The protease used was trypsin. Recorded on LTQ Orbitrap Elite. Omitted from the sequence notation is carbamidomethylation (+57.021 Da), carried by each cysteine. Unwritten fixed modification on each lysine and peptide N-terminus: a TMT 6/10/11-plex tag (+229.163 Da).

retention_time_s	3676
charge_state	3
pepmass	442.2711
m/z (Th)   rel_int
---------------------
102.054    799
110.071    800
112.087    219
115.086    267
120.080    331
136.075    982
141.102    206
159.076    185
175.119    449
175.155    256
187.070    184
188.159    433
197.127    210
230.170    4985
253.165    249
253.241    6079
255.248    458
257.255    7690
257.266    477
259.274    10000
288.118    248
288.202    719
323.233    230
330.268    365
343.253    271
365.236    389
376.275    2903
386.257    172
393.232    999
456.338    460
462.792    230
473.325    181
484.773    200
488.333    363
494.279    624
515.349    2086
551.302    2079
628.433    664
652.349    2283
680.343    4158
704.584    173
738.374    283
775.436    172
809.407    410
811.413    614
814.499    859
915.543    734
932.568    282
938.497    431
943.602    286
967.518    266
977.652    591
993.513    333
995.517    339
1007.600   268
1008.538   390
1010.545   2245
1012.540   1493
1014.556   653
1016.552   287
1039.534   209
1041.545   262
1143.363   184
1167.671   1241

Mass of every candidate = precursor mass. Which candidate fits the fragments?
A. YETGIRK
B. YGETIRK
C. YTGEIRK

C, YTGEIRK. Series b and y, matched ions: 5 for A, 5 for B and 7 for C.

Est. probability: 0.85
Annotation: 376.275 (y1); 323.233 (y3^2+); 932.568 (y6); 393.232 (b1); 494.279 (b2); 551.302 (b3); 680.343 (b4); 515.349 (y2-NH3); 628.433 (y3-NH3); 814.499 (y5-NH3); 915.543 (y6-NH3); 365.236 (a1); 652.349 (a4); 288.118 (int TGE); 102.054 (imm(E)); 112.087 (imm(R-NH3)); 136.075 (imm(Y)); 230.170 (intact tag)